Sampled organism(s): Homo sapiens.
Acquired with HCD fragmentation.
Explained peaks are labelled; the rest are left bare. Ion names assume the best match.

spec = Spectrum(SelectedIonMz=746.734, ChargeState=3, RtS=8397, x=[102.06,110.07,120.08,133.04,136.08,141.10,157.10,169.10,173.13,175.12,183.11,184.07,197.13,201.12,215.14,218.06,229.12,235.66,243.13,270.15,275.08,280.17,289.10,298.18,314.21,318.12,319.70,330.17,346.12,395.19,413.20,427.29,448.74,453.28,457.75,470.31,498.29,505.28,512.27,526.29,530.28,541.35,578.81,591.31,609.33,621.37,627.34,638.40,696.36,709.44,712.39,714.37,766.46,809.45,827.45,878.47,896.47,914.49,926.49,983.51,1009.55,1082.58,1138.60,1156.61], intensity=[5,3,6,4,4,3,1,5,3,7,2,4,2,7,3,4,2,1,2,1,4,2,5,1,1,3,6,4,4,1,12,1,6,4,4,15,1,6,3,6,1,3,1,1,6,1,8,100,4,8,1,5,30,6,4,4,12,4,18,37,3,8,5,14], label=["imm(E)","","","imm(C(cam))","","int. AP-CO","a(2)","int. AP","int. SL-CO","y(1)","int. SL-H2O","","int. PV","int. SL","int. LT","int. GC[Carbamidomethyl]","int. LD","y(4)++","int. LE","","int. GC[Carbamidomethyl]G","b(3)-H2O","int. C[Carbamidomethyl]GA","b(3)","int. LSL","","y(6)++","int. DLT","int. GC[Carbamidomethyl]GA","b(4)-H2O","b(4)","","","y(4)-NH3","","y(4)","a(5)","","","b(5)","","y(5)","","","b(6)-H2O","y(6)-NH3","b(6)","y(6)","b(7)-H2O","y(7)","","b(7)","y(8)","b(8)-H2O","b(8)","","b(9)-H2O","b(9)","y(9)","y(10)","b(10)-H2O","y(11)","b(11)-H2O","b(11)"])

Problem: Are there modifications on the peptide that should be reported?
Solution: Modified: yes (carbamidomethylation on C14).

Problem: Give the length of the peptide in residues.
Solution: 22 residues long.

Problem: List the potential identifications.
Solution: PSLDLTSLSLEVGC[Carbamidomethyl]GAPAPVVR (99%)

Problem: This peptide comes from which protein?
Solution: Lactoperoxidase (LPO, P22079), residues 110 to 131.

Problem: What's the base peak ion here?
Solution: m/z 638.40 = y(6); the last 6 residues (PAPVVR), charge 1+.